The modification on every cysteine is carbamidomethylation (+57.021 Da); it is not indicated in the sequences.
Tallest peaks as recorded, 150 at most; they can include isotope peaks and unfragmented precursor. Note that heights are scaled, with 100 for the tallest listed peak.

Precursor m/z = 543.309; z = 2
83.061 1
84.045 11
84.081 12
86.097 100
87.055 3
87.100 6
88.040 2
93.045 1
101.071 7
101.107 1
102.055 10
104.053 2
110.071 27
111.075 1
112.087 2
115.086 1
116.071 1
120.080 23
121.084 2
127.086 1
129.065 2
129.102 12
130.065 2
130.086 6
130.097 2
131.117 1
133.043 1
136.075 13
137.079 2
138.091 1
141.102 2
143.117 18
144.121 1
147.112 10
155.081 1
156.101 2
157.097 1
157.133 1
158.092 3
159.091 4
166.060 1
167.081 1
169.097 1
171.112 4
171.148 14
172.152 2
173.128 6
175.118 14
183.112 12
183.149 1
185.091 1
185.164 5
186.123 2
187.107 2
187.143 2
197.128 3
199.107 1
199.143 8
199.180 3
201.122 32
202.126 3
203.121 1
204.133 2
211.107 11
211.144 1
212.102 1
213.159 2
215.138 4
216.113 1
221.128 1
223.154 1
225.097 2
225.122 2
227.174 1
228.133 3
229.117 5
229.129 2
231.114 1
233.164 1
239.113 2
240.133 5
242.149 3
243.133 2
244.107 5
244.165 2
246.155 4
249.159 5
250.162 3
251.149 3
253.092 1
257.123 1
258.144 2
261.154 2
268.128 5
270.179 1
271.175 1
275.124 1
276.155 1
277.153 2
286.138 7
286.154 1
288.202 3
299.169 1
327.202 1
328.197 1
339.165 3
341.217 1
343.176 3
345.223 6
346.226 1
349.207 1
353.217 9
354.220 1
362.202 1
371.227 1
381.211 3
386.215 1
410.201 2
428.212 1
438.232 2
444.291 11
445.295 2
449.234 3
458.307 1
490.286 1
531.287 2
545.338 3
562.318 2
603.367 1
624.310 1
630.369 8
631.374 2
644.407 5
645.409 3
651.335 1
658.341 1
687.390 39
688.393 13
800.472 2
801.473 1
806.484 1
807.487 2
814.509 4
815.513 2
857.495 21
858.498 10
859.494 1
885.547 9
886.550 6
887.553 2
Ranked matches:
#1 EVGIGWVVAR (0.99)
Modifications: none; Backbone bonds with an ion: 8 of 9; From protein: Uncharacterized oxidoreductase YjmC-like (LOC115587339, A0A671UD72); Position in protein: 106-115; Residues the ladder does not order: E1-V2
Peaks accounted for: 84.045 imm(E-H2O) | 86.097 imm(L/I) | 87.100 imm(L/I) isotope | 102.055 a1 | 112.087 imm(R-NH3) | 129.102 int VG-CO | 143.117 int GI-CO | 144.121 int GI-CO isotope | 157.097 int VG | 158.092 y1-NH3 | 159.091 imm(W) | 171.112 int GI | 171.148 int VV-CO | 172.152 int VV-CO isotope | 175.118 y1 | 199.143 int VV | 201.122 a2 | 202.126 a2 isotope | 211.107 b2-H2O | 216.113 int GW-CO | 228.133 int GIG | 229.117 b2 | 229.129 y2-NH3 | 244.107 int GW | 246.155 y2 | 258.144 a3 | 268.128 b3-H2O | 270.179 int VGI | 286.138 b3 | 286.154 int WV | 327.202 int VGIG | 328.197 y3-NH3 | 343.176 int GWV | 345.223 y3 | 346.226 y3 isotope | 381.211 b4-H2O | 438.232 b5-H2O | 444.291 y4 | 445.295 y4 isotope | 624.310 b6-H2O | 630.369 y5 | 631.374 y5 isotope | 687.390 y6 | 688.393 y6 isotope | 800.472 y7 | 801.473 y7 isotope | 857.495 y8 | 858.498 y8 isotope | 859.494 y8 2nd isotope

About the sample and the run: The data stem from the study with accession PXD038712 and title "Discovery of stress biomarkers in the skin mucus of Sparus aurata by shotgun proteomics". Organism of origin: Sparus aurata. The digesting enzyme was trypsin. Recorded on Q Exactive.